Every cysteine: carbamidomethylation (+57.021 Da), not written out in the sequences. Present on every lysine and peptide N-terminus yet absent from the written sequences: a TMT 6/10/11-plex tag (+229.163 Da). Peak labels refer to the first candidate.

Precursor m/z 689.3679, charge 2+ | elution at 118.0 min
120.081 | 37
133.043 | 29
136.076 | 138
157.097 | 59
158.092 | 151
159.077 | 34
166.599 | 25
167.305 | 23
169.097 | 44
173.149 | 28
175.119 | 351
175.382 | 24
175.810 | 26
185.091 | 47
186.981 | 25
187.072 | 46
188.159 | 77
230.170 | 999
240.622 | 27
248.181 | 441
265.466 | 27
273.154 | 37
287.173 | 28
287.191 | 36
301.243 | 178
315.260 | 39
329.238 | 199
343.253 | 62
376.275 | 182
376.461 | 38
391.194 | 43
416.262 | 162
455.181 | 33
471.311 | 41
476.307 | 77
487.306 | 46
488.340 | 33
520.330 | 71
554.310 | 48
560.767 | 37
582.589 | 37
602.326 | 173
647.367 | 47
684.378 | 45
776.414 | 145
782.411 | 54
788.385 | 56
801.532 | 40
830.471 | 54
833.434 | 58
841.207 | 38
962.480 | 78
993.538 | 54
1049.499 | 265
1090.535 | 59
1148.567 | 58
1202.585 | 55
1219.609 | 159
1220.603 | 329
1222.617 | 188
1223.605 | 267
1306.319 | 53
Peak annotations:
175.119	y(1) +R
416.262	y(3) +QI
602.326	y(5) +GE
788.385	y(7) +GE
1049.499	y(9) +FN
329.238	b(1) +V
476.307	b(2) +F
647.367	b(4) +NG
776.414	b(5) +E
833.434	b(6) +G
962.480	b(7) +E
1090.535	b(8) +Q
158.092	y(1)-17
301.243	a(1)
120.081	Imm-F
230.170	whole tag
Proposed peptide: VFNGEGEQIR
Posterior probability: 99%
Competing matches: n/a
Elemental formula: C57[13C]4H97N16[15N]O19
Calculated mass: 1376.7251 Da
Precursor error: -2.8 ppm
Intensity explained: 48%
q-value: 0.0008
Protein match: Zinc finger protein Helios (IKZF2, Q9UKS7)
Species: Homo sapiens
Stretches of unproven order: none

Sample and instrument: Species: Homo sapiens. Recorded for this sample: material: lung tissue; clinical group: never-smoker lung adenocarcinoma without EGFR or ALK alteration; extract: tryptic peptides, high-pH reversed-phase fraction, global proteome; fraction: 8. Enzyme: trypsin. Measured on Q Exactive (HCD).